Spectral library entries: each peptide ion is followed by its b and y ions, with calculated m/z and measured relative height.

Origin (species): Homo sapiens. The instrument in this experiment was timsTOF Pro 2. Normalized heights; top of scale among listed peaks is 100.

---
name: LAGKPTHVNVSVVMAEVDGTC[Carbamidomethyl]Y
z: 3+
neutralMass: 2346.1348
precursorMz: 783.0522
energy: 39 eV
mz_array: [602.346,651.880,705.404,714.276,717.400,752.919,804.473,817.440,843.319,866.974,914.356,918.516,924.488,952.999,989.456,1003.522,1017.584,1045.396,1104.616,1203.684,1302.753,1633.873]
intensity_array: [37,48,35,32,67,38,43,100,40,47,28,65,30,17,34,36,42,31,14,14,30,17]
label: ["b12++","b13++","b7","y6","b14++","b15++","b8","b16++","y7","b17++","y8","b9","b18++","b19++","y18++","b20++","b10","y9","b11","b12","b13","b16"]